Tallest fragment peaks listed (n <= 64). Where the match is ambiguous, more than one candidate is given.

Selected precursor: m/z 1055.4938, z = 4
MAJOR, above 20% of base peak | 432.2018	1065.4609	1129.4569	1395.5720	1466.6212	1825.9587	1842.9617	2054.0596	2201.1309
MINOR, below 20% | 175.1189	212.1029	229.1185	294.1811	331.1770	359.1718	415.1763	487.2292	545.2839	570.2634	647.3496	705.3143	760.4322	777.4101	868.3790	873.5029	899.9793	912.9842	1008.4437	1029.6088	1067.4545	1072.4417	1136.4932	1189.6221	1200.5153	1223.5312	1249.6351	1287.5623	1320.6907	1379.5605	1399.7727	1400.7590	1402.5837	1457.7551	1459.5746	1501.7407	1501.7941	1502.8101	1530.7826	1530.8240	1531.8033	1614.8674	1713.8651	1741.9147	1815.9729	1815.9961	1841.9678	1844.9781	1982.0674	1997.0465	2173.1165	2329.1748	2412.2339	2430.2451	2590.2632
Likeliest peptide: IDLPAHLIRPIC(cam)MPGGTPGGFQTC(cam)VAGDSAGGM(ox)YC(cam)IPC(cam)R
Estimated confidence: 99%
Mods: carbamidomethylation on C12, carbamidomethylation on C24, oxidation on M33, carbamidomethylation on C35 and carbamidomethylation on C38 | Monoisotopic mass: 4217.9400 Da | Bond coverage: 22 of 38 | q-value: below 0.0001 | Source protein: Uncharacterized protein (g.10004, A0A1B6F503) | Location: 64-102 | Order taken from the database: I1-D2, L3-H6, I8-R9, P10-C12, P14-G16, P18-G19, V25-A26, G27-A30, G32-M33, P37-C38
Fragment ions:
175.12: y1
432.20: y3
545.28: y4
705.31: y5
868.38: y6
1072.44: y8
1129.46: y9
1459.57: y13
229.12: b2
647.35: b6
760.43: b7
1029.61: b9
1399.77: b12
1530.82: b13
1741.91: b16
1842.96: b17
1997.05: b19
2054.06: b20
2201.13: b21
2329.17: b22
2430.25: b23
2590.26: b24
415.18: y3-NH3
1065.46: y9-CH4SO
1136.49: y10-CH4SO
1223.53: y11-CH4SO
1395.57: y13-CH4SO
1825.96: b17-NH3
912.98: b17-H2O^2+
2412.23: b23-H2O
212.10: internal-PGG
359.17: internal-PGGF
487.23: internal-PGGFQ

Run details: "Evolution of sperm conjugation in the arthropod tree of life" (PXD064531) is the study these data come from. The enzyme used for digestion was trypsin. Mass spectrometer: Orbitrap Fusion Lumos.